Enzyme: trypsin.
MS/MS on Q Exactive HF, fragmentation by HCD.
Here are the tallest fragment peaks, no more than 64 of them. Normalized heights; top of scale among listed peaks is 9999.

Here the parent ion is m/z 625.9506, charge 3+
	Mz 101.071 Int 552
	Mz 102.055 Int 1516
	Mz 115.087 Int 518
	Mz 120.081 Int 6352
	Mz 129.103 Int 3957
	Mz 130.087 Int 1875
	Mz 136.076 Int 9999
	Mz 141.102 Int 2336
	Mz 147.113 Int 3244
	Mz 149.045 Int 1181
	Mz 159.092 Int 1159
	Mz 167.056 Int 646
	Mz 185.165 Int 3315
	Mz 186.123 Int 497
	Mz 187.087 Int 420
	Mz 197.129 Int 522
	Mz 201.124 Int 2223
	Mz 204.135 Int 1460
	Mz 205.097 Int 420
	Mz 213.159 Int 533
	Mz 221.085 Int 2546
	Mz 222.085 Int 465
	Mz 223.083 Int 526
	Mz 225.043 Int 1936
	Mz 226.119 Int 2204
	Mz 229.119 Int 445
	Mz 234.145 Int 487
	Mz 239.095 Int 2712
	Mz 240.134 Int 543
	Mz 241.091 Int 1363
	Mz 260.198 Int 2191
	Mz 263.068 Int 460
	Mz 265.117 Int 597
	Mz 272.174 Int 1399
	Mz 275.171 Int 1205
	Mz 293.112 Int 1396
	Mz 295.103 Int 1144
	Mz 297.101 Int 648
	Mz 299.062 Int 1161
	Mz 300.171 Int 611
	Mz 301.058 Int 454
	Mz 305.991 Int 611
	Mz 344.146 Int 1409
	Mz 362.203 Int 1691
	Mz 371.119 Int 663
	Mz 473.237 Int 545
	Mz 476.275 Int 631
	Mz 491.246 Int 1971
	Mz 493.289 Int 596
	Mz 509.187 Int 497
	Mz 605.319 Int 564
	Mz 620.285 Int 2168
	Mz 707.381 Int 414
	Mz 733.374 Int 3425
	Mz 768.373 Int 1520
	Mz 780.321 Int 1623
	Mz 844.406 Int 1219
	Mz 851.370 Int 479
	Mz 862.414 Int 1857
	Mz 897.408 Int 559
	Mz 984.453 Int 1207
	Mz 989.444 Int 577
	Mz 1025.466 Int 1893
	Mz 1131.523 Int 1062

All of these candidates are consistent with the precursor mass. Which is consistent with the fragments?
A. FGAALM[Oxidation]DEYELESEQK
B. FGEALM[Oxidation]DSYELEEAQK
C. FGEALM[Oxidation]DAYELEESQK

Option: C; peptide: FGEALM[Oxidation]DAYELEESQK.

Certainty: high
Peak identities:
- immonium Q, 101.071
- immonium E, 102.055
- immonium F, 120.081
- y1-H2O, 129.103
- y1-NH3, 130.087
- immonium Y, 136.076
- y1, 147.113
- b2-H2O, 187.087
- b2, 205.097
- internal-M[Oxidation]D, 263.068
- internal-YE-CO, 265.117
- y2, 275.171
- internal-YE, 293.112
- y3, 362.203
- y4-H2O, 473.237
- y4, 491.246
- y5, 620.285
- y6, 733.374
- b7, 780.321
- y7-H2O, 844.406
- b8, 851.370
- y7, 862.414
- y8, 1025.466